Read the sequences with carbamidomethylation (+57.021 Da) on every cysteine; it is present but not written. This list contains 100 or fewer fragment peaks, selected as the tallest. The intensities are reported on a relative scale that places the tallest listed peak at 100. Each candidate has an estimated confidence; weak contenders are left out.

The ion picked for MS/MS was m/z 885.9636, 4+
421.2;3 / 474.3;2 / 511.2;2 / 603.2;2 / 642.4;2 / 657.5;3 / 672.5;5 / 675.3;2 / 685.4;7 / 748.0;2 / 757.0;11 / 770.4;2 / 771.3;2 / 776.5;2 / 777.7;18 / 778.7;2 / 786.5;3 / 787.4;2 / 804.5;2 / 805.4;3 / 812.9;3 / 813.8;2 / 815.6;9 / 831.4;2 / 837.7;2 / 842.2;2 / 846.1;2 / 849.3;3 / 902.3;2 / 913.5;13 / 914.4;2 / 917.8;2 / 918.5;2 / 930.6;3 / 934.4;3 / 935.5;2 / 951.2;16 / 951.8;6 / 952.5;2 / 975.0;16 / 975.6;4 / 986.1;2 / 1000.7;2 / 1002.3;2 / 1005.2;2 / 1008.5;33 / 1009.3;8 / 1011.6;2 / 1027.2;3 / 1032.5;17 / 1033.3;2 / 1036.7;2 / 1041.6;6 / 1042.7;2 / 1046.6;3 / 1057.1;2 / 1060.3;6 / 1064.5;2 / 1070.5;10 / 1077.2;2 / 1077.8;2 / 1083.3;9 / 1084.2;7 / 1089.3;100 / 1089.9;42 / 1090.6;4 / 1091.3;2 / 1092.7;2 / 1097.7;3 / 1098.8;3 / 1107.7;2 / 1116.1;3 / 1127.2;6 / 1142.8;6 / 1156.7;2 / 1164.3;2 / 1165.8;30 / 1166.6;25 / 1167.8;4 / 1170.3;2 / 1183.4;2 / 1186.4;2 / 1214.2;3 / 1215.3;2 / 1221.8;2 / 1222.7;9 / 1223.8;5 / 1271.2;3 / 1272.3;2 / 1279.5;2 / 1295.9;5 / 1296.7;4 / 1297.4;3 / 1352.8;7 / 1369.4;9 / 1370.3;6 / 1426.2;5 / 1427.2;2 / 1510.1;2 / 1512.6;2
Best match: YLGNATAIFFLPDEGKLQHLENELTHDIITK
How sure: 0.90
Also possible: none close
Precursor error: -1.3 ppm | Intensity explained: 42% | Cleavages seen: 7 of 30 | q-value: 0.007 | Taxon: Homo sapiens | Measured neutral mass: 3539.825 Da | Residues the ladder does not order: Y1-L2, G3-A5, F9-L11, P12-G15, K16-K31
Peaks accounted for: y29^3 = 1089.3; y26^3 = 1008.5; y20^2 = 1165.8; y20^3 = 777.7; y24^3 = 951.2; y25^3 = 975.0; y23^3 = 913.5; a10 = 1070.5; y23^2 = 1369.4; y29-18^3 or y29-17^3 = 1083.3; b15^2 = 805.4; b9-17 = 934.4

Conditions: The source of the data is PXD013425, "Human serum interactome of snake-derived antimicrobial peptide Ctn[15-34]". The sample comes from Homo sapiens. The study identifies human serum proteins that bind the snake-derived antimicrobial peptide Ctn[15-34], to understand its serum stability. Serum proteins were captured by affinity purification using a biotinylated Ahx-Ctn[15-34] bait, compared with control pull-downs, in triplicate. The proteins underwent trypsin digestion. The spectra come from LTQ Orbitrap Velos, and fragmentation was by CID. MS2 resolution: low (0.5 m/z tolerance).